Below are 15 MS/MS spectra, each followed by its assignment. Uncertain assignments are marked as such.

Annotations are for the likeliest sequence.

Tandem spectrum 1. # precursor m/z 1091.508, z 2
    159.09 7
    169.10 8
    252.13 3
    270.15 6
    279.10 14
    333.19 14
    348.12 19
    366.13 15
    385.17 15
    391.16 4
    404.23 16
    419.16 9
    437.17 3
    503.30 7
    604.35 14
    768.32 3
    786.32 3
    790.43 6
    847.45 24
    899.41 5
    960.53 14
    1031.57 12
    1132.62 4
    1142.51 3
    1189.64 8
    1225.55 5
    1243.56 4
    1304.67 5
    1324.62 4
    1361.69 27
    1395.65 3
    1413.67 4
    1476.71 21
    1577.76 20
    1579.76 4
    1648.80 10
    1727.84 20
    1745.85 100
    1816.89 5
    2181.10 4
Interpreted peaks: nothing assigned
Match: no reliable match
Neutral mass: 2181.001 Da

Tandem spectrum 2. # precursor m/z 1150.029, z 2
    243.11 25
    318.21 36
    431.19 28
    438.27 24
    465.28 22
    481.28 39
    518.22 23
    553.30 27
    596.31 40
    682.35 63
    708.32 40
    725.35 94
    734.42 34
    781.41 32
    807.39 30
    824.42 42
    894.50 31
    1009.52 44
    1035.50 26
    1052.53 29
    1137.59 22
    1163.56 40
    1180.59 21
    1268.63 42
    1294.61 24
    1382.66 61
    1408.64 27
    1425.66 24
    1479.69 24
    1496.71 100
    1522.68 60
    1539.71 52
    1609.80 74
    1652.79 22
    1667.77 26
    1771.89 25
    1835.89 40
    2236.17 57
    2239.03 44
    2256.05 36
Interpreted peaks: nothing assigned
Match: no reliable match
Neutral mass: 2298.043 Da

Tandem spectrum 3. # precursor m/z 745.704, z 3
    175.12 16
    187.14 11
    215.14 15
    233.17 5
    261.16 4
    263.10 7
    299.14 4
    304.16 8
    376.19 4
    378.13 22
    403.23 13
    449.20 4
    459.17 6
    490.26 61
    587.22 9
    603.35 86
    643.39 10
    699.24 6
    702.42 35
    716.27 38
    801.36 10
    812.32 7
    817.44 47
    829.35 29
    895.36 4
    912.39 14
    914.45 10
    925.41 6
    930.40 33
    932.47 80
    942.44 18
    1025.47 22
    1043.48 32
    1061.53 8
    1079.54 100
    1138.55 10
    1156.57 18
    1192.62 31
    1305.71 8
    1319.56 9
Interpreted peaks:
y1	175.12
y2	304.16
y3	403.23
y4	490.26
y5	603.35
y6	702.42
y7	817.44
y8	932.47
y9	1079.54
y10	1192.62
y11	1305.71
b2	215.14
b7	801.36
b8	930.40
b9	1043.48
b10	1156.57
b8-H2O	912.39
b9-H2O	1025.47
b10-H2O	1138.55
a2	187.14
int LF-CO	233.17
int LF	261.16
int FD	263.10
int PSN	299.14
int LFD	376.19
int FDD	378.13
int PSNC[Carbamidomethyl]	459.17
int PSNC[Carbamidomethyl]Q	587.22
int PSNC[Carbamidomethyl]QE	716.27
Match: LTPSNC[Carbamidomethyl]QELLFDDVLSVER
Certainty: confident
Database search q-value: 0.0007
Neutral mass: 2234.090 Da

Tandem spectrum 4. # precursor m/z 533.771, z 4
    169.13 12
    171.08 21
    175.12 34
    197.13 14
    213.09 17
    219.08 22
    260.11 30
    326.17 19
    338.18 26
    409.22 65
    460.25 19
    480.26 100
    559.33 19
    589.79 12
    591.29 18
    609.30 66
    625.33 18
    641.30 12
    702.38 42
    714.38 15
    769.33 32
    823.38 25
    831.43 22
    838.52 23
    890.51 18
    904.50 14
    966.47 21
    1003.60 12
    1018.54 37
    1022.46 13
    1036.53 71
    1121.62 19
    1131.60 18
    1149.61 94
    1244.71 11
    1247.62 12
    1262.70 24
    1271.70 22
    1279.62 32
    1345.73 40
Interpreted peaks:
y1	175.12
y2	338.18
y3	409.22
y4	480.26
y5	609.30
y6	769.33
b2	260.11
b9	1036.53
b10	1149.61
b11	1262.70
y5-H2O	591.29
b10-H2O	1131.60
b12-H2O	1345.73
a10	1121.62
Match: MQTAKPHLELLTC[Carbamidomethyl]EAAYR
Certainty: confident
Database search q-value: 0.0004
Neutral mass: 2131.055 Da

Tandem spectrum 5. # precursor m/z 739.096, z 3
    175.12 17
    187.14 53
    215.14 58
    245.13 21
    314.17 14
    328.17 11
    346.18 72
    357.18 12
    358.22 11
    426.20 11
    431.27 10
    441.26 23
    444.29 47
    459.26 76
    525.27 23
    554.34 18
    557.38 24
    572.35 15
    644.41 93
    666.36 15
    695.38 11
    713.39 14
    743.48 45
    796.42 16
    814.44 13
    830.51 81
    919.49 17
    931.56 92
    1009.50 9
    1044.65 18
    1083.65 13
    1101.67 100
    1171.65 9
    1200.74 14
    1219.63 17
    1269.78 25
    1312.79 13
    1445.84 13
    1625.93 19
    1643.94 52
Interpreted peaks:
y1	175.12
y4	444.29
y5	557.38
y6	644.41
y7	743.48
y8	830.51
y9	931.56
y10	1044.65
y11	1101.67
y12	1200.74
y15	1445.84
y17	1643.94
b2	215.14
b3	346.18
b4	459.26
b5	572.35
b12	1171.65
y11-H2O	1083.65
y17-H2O	1625.93
b3-H2O	328.17
b4-H2O	441.26
b5-H2O	554.34
a2	187.14
a4	431.27
int IM	245.13
int PTGT	357.18
int IML	358.22
Match: TIMLIPTGTSVGLTSVSLGVIR
Certainty: confident
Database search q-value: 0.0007
Neutral mass: 2214.266 Da

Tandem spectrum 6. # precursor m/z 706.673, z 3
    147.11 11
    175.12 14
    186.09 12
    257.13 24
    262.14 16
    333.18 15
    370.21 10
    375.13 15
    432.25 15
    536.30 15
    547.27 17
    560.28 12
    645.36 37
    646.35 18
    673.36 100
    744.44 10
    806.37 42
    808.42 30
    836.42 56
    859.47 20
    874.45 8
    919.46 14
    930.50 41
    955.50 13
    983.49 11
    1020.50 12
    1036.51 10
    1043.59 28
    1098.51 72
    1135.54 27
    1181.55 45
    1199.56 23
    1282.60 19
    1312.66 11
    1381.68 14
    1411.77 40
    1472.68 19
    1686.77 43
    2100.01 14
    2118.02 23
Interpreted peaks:
y1	147.11
y2	262.14
y3	333.18
y4	432.25
y5	547.27
y6	646.35
y7	806.37
y8	919.46
y9	1020.50
y10	1135.54
y11	1282.60
b4	536.30
b5	673.36
b6	836.42
b7	983.49
b8	1098.51
b9	1199.56
b10	1312.66
b11	1472.68
b13	1686.77
b9-H2O	1181.55
a5	645.36
a6	808.42
a7	955.50
prec	2118.02
int C[Carbamidomethyl]VD	375.13
Match: LRHEHYFDTLC[Carbamidomethyl]VDVADK
Certainty: confident
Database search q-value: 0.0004
Species: Enterobacter cloacae
Neutral mass: 2116.997 Da

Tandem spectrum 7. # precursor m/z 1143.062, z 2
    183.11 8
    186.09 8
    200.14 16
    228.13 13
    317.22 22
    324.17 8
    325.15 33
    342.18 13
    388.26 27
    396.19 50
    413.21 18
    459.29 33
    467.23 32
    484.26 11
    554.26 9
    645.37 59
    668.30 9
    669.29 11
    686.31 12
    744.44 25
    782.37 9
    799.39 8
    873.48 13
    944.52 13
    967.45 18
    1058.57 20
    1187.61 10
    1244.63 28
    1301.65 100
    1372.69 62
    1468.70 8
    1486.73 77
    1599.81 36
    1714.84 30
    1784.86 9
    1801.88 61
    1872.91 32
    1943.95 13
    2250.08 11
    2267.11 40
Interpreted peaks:
y3	317.22
y4	388.26
y5	459.29
y6	645.37
y7	744.44
y8	873.48
y9	944.52
y10	1058.57
y11	1187.61
y12	1244.63
y13	1301.65
y14	1372.69
y15	1486.73
y16	1599.81
y17	1714.84
y18	1801.88
y19	1872.91
y20	1943.95
b2	228.13
b3	342.18
b4	413.21
b5	484.26
b7	686.31
b8	799.39
y18-NH3	1784.86
b3-H2O	324.17
b3-NH3	325.15
b4-NH3	396.19
b5-NH3	467.23
b6-NH3	554.26
b7-H2O	668.30
b7-NH3	669.29
b8-NH3	782.37
b10-NH3	967.45
a2	200.14
int NA	186.09
Match: QVNAASDLNAGGENAEVWAAGLK
Certainty: confident
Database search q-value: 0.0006
Species: Enterobacter cloacae
Neutral mass: 2284.109 Da

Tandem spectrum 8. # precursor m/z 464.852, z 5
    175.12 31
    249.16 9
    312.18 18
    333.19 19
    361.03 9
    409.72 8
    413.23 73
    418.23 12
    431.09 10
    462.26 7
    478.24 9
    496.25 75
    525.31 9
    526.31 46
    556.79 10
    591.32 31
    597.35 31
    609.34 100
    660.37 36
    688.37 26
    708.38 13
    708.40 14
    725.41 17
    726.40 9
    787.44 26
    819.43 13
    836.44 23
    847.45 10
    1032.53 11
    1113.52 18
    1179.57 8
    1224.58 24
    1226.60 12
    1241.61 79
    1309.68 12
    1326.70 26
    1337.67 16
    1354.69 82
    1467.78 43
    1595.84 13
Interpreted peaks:
y1	175.12
y2	312.18
y3	413.23
y4	526.31
y5	597.35
y6	725.41
b7	847.45
b9++	556.79
b10	1241.61
b11	1354.69
b12	1467.78
b13	1595.84
y6-NH3	708.38
y7-NH3	836.44
y7-H2O++	418.23
b10-NH3	1224.58
b11-NH3	1337.67
a11	1326.70
Match: KLGYTFHHQELLQQALTHR
Certainty: confident
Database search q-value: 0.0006
Species: Enterobacter cloacae
Neutral mass: 2319.224 Da

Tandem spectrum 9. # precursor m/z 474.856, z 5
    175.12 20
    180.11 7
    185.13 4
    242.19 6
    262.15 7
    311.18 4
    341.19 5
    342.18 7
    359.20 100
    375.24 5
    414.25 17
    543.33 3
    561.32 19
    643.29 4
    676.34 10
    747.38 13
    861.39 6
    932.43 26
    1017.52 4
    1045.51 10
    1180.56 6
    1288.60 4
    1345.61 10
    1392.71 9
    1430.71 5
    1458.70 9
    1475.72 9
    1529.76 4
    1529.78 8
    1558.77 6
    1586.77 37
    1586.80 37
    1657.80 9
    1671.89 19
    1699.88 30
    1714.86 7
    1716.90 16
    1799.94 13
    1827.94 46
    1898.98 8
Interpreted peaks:
y1	175.12
y2	262.15
y3	359.20
y3++	180.11
y5	543.33
b2	242.19
b11	1180.56
b13	1392.71
b14	1529.78
b15	1586.80
b16	1699.88
b17	1827.94
b18	1898.98
y3-H2O	341.19
y3-NH3	342.18
a16	1671.89
a17	1799.94
int AL	185.13
Match: LKGQDASVEHDIVHGLQALPSR
Certainty: confident
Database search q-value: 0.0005
Species: Enterobacter cloacae
Neutral mass: 2369.244 Da

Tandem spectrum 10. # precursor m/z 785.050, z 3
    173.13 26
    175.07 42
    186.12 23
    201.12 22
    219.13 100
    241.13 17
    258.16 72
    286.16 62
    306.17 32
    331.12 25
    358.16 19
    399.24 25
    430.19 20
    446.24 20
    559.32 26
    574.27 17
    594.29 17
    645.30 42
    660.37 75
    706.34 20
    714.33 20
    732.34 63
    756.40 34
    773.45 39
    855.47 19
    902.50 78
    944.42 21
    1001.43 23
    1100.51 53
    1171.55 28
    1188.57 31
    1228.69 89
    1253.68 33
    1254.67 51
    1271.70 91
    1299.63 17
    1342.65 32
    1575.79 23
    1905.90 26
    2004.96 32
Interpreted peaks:
y2	219.13
y3	306.17
b2	186.12
b14	1342.65
y2-H2O	201.12
Match: GKEGMNASPDGVAKYLSENVSSL
Certainty: possible
Neutral mass: 2352.128 Da

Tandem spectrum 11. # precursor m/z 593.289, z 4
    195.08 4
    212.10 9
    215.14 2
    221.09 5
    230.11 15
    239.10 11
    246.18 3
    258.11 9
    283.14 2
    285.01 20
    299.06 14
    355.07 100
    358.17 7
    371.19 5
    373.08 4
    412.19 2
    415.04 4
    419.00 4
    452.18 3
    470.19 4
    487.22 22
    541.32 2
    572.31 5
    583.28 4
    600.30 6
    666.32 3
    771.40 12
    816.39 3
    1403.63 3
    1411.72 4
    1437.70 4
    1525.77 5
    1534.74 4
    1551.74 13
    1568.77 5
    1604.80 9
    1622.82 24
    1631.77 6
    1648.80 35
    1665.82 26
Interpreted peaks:
y14++	771.40
b2	258.11
b5	487.22
b5-NH3	470.19
a2	230.11
Match: EQAGTAVGDM[Oxidation]LAFGIVAQSFADR
Certainty: possible
Neutral mass: 2369.127 Da

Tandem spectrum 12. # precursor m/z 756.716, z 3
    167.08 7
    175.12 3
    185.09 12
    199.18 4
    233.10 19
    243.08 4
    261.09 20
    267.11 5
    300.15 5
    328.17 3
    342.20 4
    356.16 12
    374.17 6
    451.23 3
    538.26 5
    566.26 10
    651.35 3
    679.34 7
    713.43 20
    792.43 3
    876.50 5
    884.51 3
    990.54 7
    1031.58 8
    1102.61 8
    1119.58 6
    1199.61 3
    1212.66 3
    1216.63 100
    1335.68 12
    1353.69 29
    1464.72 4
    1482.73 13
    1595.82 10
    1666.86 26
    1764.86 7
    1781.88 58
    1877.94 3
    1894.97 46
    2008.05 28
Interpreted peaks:
y1	175.12
y6	713.43
y7	876.50
y8	990.54
y9	1119.58
y10	1216.63
y11	1353.69
y12	1482.73
y13	1595.82
y14	1666.86
y15	1781.88
y16	1894.97
y17	2008.05
b2	261.09
b3	374.17
y10-NH3	1199.61
y11-H2O	1335.68
y12-H2O	1464.72
y15-NH3	1764.86
y16-NH3	1877.94
b2-H2O	243.08
b3-H2O	356.16
a2	233.10
int EH	267.11
int LDA	300.15
int LLD	342.20
int AIEH	451.23
Match: EMLLDAIEHPENYPNLTIR
Certainty: confident
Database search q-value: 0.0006
Species: Enterobacter cloacae
Neutral mass: 2267.126 Da

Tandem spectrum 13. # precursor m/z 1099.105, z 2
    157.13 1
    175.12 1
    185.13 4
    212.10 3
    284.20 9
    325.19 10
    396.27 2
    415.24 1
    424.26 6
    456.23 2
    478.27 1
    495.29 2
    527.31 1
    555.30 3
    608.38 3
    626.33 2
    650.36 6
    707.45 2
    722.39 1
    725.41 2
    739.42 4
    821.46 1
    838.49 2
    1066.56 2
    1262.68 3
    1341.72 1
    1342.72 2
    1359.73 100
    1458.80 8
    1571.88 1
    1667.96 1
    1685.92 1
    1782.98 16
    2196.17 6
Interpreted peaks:
y1	175.12
y6	650.36
y10	1066.56
y12	1262.68
y13	1359.73
y14	1458.80
y15	1571.88
y16	1685.92
y17	1782.98
b2	185.13
b3	284.20
b4	415.24
b6	626.33
b7	739.42
b8	838.49
y13-H2O	1341.72
b7-NH3	722.39
b8-NH3	821.46
a2	157.13
int PN	212.10
int PNL	325.19
int PNLV	424.26
int MPNL	456.23
Match: AIVMPNLVPPVTTVDAAVAYR
Certainty: confident
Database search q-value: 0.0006
Species: Enterobacter cloacae
Neutral mass: 2196.195 Da

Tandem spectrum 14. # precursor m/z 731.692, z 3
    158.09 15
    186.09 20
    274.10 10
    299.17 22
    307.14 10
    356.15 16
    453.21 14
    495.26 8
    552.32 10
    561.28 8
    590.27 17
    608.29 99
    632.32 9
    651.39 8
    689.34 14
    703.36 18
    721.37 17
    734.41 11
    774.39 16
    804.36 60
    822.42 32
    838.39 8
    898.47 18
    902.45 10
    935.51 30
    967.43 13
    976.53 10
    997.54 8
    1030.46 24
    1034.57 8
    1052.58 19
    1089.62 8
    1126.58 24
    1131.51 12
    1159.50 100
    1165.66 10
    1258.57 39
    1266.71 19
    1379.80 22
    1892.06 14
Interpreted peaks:
y2	307.14
y5	608.29
y6	721.37
y7	822.42
y8	935.51
y9	1034.57
b4	453.21
b5	590.27
b6	689.34
b7	804.36
b9	1030.46
b10	1159.50
b11	1258.57
a10	1131.51
int PEE	356.15
Match: THDVHVDPEEVLTLPGFC[Carbamidomethyl]K
Certainty: confident
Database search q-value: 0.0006
Species: Enterobacter cloacae
Neutral mass: 2192.054 Da

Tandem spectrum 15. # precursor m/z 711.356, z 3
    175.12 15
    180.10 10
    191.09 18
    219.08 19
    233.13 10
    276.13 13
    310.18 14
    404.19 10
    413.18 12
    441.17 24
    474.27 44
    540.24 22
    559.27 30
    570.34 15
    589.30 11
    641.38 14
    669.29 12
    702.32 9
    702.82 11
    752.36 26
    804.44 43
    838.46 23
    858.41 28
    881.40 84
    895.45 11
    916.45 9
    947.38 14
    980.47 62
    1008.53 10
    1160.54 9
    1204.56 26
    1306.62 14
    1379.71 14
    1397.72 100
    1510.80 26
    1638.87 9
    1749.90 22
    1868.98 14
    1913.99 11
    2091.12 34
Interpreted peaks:
y7	858.41
y13	1397.72
y14	1510.80
y15	1638.87
y17	1913.99
b2	219.08
y13-H2O	1379.71
y16-NH3	1749.90
a2	191.09
int FQQ	404.19
Match: SMFQQLPGTGVKPDQFHSK
Certainty: probable
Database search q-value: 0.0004
Neutral mass: 2131.046 Da

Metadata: Source organism: Enterobacter cloacae. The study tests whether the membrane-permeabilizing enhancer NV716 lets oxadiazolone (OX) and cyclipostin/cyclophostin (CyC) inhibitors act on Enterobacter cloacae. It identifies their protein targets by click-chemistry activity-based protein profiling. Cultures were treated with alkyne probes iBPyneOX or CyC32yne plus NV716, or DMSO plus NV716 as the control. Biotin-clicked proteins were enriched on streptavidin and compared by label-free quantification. The sample was digested using trypsin. Instrument | Q Exactive Plus. Fragments with a clear isotope pattern were recalculated as singly charged ions.